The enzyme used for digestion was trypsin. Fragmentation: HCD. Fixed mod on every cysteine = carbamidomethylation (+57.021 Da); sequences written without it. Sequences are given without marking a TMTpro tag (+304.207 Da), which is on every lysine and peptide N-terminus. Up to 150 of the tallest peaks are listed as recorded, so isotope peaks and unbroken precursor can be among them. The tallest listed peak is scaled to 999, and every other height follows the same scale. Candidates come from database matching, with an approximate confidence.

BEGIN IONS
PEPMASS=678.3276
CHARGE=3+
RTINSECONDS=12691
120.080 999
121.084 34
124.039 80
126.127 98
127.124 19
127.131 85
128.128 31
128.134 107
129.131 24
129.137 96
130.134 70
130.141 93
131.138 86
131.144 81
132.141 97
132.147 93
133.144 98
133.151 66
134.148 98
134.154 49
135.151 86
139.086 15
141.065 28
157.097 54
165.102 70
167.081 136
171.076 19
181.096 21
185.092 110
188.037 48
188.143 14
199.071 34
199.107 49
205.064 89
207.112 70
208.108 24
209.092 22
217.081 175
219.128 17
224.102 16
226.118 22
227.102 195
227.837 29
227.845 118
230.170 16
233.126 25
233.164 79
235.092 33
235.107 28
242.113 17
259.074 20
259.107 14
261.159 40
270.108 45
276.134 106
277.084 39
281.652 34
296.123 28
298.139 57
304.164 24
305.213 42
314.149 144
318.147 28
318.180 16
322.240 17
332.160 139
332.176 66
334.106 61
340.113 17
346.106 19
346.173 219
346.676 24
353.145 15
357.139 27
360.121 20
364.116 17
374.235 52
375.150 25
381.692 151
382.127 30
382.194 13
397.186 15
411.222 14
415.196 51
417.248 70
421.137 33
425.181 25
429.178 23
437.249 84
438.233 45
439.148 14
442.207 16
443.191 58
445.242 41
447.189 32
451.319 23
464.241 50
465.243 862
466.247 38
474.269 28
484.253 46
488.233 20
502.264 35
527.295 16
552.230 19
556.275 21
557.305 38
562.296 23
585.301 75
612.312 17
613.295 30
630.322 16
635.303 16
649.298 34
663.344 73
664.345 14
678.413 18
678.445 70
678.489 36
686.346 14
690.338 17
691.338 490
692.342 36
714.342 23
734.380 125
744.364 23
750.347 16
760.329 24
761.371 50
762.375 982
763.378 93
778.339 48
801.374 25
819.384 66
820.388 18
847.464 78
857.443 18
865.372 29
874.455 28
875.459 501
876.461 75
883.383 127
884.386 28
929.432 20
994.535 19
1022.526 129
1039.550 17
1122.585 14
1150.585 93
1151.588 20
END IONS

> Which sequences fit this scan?
CPEALFQPSFLGM(+15.99)ES 99%

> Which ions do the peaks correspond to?
120.080 (immonium F) | 762.375 (b4) | 465.243 (b1) | 875.459 (b5) | 691.338 (b3) | 227.102 (int PE) | 217.081 (y2-H2O) | 314.149 (int PSF-H2O) | 332.160 (int PSF) | 167.081 (int PS-H2O) | 1022.526 (b6) | 883.383 (y8) | 734.380 (a4) | 185.092 (int PS) | 128.134 (reporter) | 276.134 (int FQ) | 133.144 (reporter) | 126.127 (reporter) | 134.148 (reporter) | 132.141 (reporter) | 129.137 (reporter) | 1150.585 (b7) | 132.147 (reporter) | 130.141 (reporter) | 763.378 (b4 13C) | 205.064 (int GM(+15.99)) | 131.138 (reporter) | 135.151 (reporter) | 127.131 (reporter) | 437.249 (a1) | 131.144 (reporter) | 233.164 (int LF-CO) | 847.464 (a5) | 876.461 (b5 13C) | 663.344 (a3) | 130.134 (reporter) | 207.112 (int SF-CO) | 133.151 (reporter) | 819.384 (y8-CH4SO) | 334.106 (int GM(+15.99)E) | 298.139 (int PEA) | 157.097 (int PS-CO) | 199.107 (int PE-CO) | 134.154 (reporter) | 305.213 (tag ion) | 445.242 (int PSFL) | 261.159 (int LF) | 277.084 (int M(+15.99)E) | 466.247 (b1 13C) | 692.342 (b3 13C) | 502.264 (int PSFLG) | 649.298 (int PSFLGM(+15.99)) | 121.084 (immonium F 13C) | 235.092 (y2) | 421.137 (y4-H2O) | 447.189 (int LGM(+15.99)E) | 128.128 (reporter) | 382.127 (y3) | 865.372 (y8-H2O) | 318.147 (int LGM(+15.99)) | 884.386 (y8 13C) | 235.107 (int SF) | 375.150 (y4-CH4SO) | 129.131 (reporter) | 744.364 (b4-H2O) | 562.296 (b2) | 226.118 (int QP) | 209.092 (int PE-H2O) | 259.074 (int M(+15.99)E-H2O) | 488.233 (y5-CH4SO) | 1151.588 (b7 13C) | 552.230 (y5) | 127.124 (reporter) | 994.535 (a6) | 820.388 (y8-CH4SO 13C) | 857.443 (b5-H2O) | 364.116 (y3-H2O) | 318.180 (int FLG) | 635.303 (y6-CH4SO) | 411.222 (int PEAL) | 664.345 (a3 13C) | 686.346 (int PEALFQ) | 1122.585 (a7) | 439.148 (y4)